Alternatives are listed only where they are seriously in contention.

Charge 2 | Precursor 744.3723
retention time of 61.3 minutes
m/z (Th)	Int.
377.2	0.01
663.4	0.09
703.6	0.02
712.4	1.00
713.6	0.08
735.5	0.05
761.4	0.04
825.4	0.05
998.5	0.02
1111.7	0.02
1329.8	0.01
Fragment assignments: 663.4 = y6, 998.5 = y9, 1111.7 = y10, 377.2 = b1, 825.4 = b5, 761.4 = y7-NH3, 735.5 = prec-H2O^2
Best hit: [TMT6plex]-M[Oxidation]IGYDQSSVSR
Probability: 90%
Alternatives: none
Molecular formula: C59[13C]4H103N16[15N]O22S | Monoisotopic mass: 1486.7289 Da | Precursor error: +0.8 ppm | Explained intensity: 20% | Backbone bonds with an ion: 3 of 10 | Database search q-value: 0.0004 | Protein: tryptophan--tRNA ligase (PAPYR_5765, A0ABQ8UH60) | Position in protein: 576-586

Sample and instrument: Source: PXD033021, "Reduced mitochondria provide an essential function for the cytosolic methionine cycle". The specimen is from Paratrimastix pyriformis. The sample: material: cells; tmt channels: differential centrifugation subcellular fractions (LOPIT). The digesting enzyme was trypsin. Spectra were recorded on Orbitrap Fusion using CID fragmentation. Fragment masses are of low resolution, good to about 0.5 m/z.